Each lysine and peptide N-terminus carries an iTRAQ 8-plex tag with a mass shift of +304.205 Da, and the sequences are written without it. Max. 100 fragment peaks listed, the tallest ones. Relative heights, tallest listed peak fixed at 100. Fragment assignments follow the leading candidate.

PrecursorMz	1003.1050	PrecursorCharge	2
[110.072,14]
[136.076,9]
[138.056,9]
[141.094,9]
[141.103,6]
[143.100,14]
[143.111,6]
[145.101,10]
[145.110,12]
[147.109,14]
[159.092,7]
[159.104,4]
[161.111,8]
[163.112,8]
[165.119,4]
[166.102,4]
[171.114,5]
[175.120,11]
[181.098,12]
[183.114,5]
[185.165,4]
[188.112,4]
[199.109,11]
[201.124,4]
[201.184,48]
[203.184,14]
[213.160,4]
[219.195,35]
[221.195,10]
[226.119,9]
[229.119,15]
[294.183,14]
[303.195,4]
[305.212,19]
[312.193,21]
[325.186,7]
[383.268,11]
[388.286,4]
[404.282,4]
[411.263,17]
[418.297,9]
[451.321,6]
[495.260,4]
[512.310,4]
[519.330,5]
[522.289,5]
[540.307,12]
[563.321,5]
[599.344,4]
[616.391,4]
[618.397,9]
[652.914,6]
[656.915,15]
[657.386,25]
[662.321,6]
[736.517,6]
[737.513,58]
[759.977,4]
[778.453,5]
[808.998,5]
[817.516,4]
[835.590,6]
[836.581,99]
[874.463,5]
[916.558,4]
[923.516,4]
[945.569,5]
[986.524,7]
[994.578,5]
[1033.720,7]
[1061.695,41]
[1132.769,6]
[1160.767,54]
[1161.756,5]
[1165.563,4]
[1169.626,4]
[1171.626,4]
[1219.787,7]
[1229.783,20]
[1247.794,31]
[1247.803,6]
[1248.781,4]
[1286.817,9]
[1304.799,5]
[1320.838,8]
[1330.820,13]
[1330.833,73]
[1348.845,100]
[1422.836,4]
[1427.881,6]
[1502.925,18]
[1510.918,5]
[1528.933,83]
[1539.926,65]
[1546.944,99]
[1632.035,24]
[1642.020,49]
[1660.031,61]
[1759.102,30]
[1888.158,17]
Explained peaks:
- y6, 657.386
- b1, 737.513
- b2, 836.581
- b4, 1061.695
- b5, 1160.767
- b6, 1247.794
- b7, 1348.845
- b9, 1546.944
- b10, 1660.031
- b11, 1759.102
- b12, 1888.158
- y2-18, 229.119
- b6-18, 1229.783
- b7-18, 1330.833
- b8-18, 1427.881
- b9-18, 1528.933
- b10-18, 1642.020
- a5, 1132.769
- a10, 1632.035
- int(TP-28), 171.114
- int(TP-18), 181.098
- int(LV-28), 185.165
- int(TP), 199.109
- int(LV), 213.160
- int(PQ), 226.119
- int(PTL-18), 294.183
- int(PTL), 312.193
- int(VPQ), 325.186
- int(PTLV), 411.263
- int(PTLVE), 540.307
- tag ion, 305.212
Candidate sequences:
1. KVPQVSTPTLVEV (0.99)
Chemical formula: C77[13C]14H157N21[15N]2O26
Precursor error: -6.3 ppm
Bond coverage: 10 of 12
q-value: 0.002
Precursor neutral mass: 2004.195 Da
Termini: one end was not made by the enzyme

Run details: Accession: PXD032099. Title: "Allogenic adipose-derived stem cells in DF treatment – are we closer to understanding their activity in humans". Organism of origin: Homo sapiens. The sample: material: wound scraping; clinical group: neuropathic diabetic foot ulcer. Protein digestion was performed with trypsin. Which instrument? Q Exactive. Where isotope peaks gave a fragment's charge, it was converted to its singly charged m/z.